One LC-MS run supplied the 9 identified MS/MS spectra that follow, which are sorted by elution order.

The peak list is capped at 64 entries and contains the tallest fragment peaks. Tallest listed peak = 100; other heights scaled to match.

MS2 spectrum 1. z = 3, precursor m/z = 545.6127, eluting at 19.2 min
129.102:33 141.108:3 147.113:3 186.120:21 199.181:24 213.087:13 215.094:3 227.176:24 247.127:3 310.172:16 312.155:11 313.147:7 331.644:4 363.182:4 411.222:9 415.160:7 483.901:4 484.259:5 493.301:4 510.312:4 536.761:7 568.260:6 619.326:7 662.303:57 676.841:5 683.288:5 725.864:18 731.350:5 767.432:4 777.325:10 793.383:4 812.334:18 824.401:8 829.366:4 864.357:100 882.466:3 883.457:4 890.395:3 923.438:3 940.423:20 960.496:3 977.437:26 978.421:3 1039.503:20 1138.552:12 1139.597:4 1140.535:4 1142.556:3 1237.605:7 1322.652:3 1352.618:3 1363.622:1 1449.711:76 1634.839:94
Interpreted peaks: y12 (1449.711), y1-H2O (129.102), b2 (186.120), y7 (940.423), y8 (1039.503), y6 (812.334), y2 (310.172), y9 (1138.552), internal-PDV (312.155), internal-PDVV (411.222), y10++ (619.326), y4 (568.260), y11++ (676.841), y5 (683.288), y1 (147.113)
Ranking:
- GKPDVVVKEDEEYK - very high
Theoretical neutral mass: 1633.8199 Da
Intensity explained: 35%
Cleavages seen: 11 of 13
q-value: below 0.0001
Measured neutral mass: 1633.816 Da
Stretches of unproven order: G1-K2
Probable second peptide in the scan: ILSDPSDDTK (2+, m/z 545.76): b2 (227.176), y6 (662.303), y7 (777.325), y8 (864.357), y9 (977.437)

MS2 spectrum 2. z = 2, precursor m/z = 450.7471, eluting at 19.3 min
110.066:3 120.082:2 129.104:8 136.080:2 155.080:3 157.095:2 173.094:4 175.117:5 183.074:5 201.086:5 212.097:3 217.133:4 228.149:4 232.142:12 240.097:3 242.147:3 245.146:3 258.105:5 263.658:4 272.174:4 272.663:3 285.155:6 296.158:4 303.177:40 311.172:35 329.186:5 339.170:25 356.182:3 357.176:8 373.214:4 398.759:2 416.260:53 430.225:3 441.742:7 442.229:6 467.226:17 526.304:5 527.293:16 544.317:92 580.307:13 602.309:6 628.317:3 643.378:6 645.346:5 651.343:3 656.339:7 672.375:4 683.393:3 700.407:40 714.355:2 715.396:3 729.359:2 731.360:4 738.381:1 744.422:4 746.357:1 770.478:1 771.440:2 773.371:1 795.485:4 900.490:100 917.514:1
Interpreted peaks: prec (900.490), y5 (544.317), y4 (416.260), y7 (700.407), y3 (303.177), b4-H2O (339.170), b5-H2O (467.226), y5-NH3 (527.293), b6-H2O (580.307), y2 (232.142), b4 (357.176), prec-H2O++ (441.742), prec-NH3++ (442.229), internal-GVQ (285.155), y6 (643.378), b2-H2O (183.074), b2 (201.086), y1 (175.117), b3 (258.105), a2 (173.094), y5++ (272.663), b7-H2O (651.343), internal-QI (242.147), b3-H2O (240.097), y7-NH3 (683.393), internal-GV (157.095), y8 (771.440)
Ranking:
- EAGVQIAGR - very high
Theoretical neutral mass: 899.4825 Da
Intensity explained: 77%
Cleavages seen: 8 of 8
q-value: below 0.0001
Measured neutral mass: 899.480 Da
Stretches of unproven order: none

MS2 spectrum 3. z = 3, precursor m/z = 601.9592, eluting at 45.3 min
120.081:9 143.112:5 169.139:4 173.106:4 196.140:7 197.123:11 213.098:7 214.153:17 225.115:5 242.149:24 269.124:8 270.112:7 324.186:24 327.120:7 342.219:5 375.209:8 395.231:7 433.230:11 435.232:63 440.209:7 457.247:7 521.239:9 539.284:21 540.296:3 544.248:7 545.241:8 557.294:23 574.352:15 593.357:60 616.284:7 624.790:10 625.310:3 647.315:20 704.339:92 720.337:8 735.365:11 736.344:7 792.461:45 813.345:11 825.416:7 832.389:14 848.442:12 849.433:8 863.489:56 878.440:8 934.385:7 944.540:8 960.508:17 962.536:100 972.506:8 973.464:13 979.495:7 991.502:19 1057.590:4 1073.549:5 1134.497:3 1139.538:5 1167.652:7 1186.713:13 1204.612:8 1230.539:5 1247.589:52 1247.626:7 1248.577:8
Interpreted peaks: y6 (704.339), y3 (435.232), y11 (1247.589), b6 (557.294), b6-H2O (539.284), y5 (647.315), y7 (832.389), imm. F (120.081), internal-PGN (269.124), b9 (825.416), internal-PGNFQ (544.248), b5-H2O (440.209), b12-H2O (1139.538), y11-NH3 (1230.539)
Ranking:
- GLGTEVPGNFQGPDPYR - high
Theoretical neutral mass: 1802.8588 Da
Intensity explained: 33%
Cleavages seen: 6 of 16
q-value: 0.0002
Measured neutral mass: 1802.856 Da
Stretches of unproven order: G1-V6, P7-N9, P13-D14, P15-R17

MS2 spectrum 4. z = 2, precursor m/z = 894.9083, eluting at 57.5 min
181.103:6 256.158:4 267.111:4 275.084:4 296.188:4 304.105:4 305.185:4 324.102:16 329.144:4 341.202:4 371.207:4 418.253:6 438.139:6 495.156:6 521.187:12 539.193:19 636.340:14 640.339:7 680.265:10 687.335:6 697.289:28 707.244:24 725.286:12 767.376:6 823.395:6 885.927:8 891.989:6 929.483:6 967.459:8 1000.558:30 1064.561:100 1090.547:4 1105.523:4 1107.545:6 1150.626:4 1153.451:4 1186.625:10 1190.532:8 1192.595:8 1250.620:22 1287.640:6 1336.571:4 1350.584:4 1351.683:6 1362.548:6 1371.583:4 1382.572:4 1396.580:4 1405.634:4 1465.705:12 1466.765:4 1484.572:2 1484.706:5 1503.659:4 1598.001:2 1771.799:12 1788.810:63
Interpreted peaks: y10 (1064.561), prec (1788.810), y10-CH4SO (1000.558), y11 (1250.620), b4 (539.193), b2 (324.102), y6 (636.340), y13 (1465.705), b4-H2O (521.187), y11-CH4SO (1186.625), y12 (1351.683), b3 (438.139), y3 (305.185)
Ranking:
- YC(cam)NTWPM(ox)AISMLASK - high
Theoretical neutral mass: 1787.8045 Da
Intensity explained: 53%
Cleavages seen: 6 of 14
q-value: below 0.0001
Measured neutral mass: 1787.802 Da
Stretches of unproven order: Y1-C2, P6-I9, S10-L12, A13-K15

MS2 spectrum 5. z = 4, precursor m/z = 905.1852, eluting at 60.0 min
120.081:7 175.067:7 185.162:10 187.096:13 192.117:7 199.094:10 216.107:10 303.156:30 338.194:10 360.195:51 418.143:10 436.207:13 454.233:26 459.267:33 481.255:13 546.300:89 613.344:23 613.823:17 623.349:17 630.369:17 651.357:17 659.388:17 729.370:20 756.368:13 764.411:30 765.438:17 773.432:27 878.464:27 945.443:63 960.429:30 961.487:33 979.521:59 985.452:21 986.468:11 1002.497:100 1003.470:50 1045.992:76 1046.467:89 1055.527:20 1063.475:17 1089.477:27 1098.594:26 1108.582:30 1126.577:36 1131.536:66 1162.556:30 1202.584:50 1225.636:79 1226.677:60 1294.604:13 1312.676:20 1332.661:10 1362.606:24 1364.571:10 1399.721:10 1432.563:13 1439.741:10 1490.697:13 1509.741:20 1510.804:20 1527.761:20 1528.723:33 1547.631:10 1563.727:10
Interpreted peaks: y10 (1002.497), y5 (546.300), b11 (1225.636), y20++ (1045.992), y11 (1131.536), b9 (979.521), y3 (360.195), y12 (1202.584), b10 (1126.577), y4 (459.267), b10-H2O (1108.582), b8 (878.464), y7 (773.432), internal-PAGLD (454.233), a10 (1098.594), y13 (1362.606), b11++ (613.344), y10-NH3 (985.452), b14-H2O (1509.741), b20-H2O++ (1055.527), b12 (1312.676), b14 (1527.761), a6 (623.349), b6 (651.357), y6 (659.388), b9-H2O++ (481.255), b13 (1399.721), imm. F (120.081)
Ranking:
- ALELSHLNTFVSSQPAGLDFQC(cam)AEGGDNLSVGQR - very high
Theoretical neutral mass: 3616.7216 Da
Intensity explained: 56%
Cleavages seen: 17 of 33
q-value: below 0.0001
Measured neutral mass: 3616.712 Da
Stretches of unproven order: A1-H6, L7-N8, P15-Q21, G25-D27, G32-R34

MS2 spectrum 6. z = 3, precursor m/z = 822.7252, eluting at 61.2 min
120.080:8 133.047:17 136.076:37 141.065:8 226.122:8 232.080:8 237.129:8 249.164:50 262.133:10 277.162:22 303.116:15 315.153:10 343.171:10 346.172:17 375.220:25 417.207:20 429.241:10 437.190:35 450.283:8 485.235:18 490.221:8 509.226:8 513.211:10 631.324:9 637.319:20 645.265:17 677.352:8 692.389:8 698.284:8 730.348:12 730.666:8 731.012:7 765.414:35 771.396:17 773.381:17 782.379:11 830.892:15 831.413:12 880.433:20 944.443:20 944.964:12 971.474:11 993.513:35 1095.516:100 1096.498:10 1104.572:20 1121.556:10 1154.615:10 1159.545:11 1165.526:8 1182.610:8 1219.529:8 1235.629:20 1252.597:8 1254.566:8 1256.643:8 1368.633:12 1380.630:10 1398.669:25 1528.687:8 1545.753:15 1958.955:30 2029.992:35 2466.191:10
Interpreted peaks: y18++ (1095.516), a2 (249.164), imm. Y (136.076), b3 (437.190), y6 (765.414), y8 (993.513), y17 (2029.992), y16 (1958.955), y3 (375.220), y11 (1398.669), y9-NH3 (1104.572), y15++ (944.443), y7 (880.433), y10 (1235.629), y5 (637.319), y12++ (773.381), y13++ (830.892), y12 (1545.753), y16-NH3++ (971.474), imm. F (120.080), b4-H2O (490.221)
Ranking:
- YLC(cam)AANIDFYNQLDKFDIDK - very high
Theoretical neutral mass: 2465.1573 Da
Intensity explained: 56%
Cleavages seen: 13 of 19
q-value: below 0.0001
Measured neutral mass: 2465.154 Da
Stretches of unproven order: Y1-L2, N6-I7, N11-Q12, F16-D17, I18-K20

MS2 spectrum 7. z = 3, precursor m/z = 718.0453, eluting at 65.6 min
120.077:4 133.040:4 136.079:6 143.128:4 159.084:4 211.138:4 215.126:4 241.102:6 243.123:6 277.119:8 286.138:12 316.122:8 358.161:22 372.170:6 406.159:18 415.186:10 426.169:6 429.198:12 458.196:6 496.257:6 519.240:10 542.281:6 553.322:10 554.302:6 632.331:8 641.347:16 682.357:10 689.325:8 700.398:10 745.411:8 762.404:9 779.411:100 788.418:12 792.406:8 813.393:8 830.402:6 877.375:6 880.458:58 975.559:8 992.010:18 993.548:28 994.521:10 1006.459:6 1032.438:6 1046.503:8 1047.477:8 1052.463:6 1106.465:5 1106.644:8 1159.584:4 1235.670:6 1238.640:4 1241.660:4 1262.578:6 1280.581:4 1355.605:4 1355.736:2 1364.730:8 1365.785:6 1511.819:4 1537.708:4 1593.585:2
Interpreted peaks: y7 (779.411), y8 (880.458), y9 (993.548), internal-DEL (358.161), internal-FEE (406.159), b6 (641.347), b7 (788.418), b3 (286.138), internal-ADEL (429.198), y5 (553.322), y6 (682.357), b4 (415.186), internal-LFEE (519.240), y7-NH3 (762.404), y10 (1106.644), y12 (1364.730), internal-FE (277.119), b9 (1046.503), y11 (1235.670), b10 (1159.584), b12-H2O (1355.736)
Ranking:
- VADELLFEELLTPEGAHIR - very high
Theoretical neutral mass: 2151.1212 Da
Intensity explained: 59%
Cleavages seen: 11 of 18
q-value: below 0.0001
Measured neutral mass: 2151.114 Da
Stretches of unproven order: V1-D3, G15-R19

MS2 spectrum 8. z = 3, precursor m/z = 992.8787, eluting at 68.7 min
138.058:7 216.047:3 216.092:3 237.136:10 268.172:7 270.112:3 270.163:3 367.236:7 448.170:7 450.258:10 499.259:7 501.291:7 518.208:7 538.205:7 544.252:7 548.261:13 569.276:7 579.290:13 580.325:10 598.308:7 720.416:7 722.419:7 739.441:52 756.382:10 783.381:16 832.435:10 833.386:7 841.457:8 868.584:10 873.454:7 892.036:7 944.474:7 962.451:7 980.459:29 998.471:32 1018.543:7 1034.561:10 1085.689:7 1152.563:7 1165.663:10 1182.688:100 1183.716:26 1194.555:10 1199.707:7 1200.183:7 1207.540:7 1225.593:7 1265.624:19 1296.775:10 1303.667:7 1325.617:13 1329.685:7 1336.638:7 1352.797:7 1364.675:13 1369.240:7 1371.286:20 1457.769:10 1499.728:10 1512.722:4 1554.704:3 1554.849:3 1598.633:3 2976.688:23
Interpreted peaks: y11 (1182.688), y7 (739.441), b9 (998.471), b9-H2O (980.459), b12 (1265.624), b7 (783.381), b10++ (548.261), b5 (579.290), b13 (1364.675), b14++ (756.382), b16-H2O++ (832.435), y11-NH3 (1165.663), b2 (237.136), y13 (1352.797), y7-NH3 (722.419), y17++ (892.036), y23++ (1199.707)
Ranking:
- HVNVEGFSQPVAVFLGIPFAKPPLGSLR - high
Theoretical neutral mass: 2975.6385 Da
Intensity explained: 49%
Cleavages seen: 12 of 27
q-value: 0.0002
Measured neutral mass: 2975.614 Da
Stretches of unproven order: H1-V2, N3-E5, G6-F7, S8-Q9, G16-I17, P18-K21, P22-R28

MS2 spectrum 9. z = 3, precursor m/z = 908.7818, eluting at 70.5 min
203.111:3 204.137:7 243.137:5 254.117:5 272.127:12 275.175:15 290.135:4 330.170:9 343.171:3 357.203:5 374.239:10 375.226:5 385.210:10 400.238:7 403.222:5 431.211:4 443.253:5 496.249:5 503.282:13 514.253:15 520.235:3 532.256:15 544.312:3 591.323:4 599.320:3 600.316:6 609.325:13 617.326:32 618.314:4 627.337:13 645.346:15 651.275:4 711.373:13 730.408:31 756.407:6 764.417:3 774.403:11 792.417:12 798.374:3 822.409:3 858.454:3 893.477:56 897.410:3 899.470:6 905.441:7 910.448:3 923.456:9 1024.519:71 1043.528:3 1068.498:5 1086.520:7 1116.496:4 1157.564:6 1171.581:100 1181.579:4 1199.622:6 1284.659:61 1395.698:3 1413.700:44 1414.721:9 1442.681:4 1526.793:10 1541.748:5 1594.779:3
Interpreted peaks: y6 (711.373), y3 (400.238), y13++ (756.407), y10 (1157.564), b9 (1116.496), y7 (858.454), y9 (1043.528)
Ranking:
- MYSYVTEELPQLINANFPVDPQR - high
Theoretical neutral mass: 2723.3265 Da
Intensity explained: 6%
Cleavages seen: 7 of 22
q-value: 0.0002
Measured neutral mass: 2723.324 Da
Stretches of unproven order: M1-L9, Q11-I13, A15-N16, P18-D20, P21-R23

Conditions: Protease for the digest: trypsin.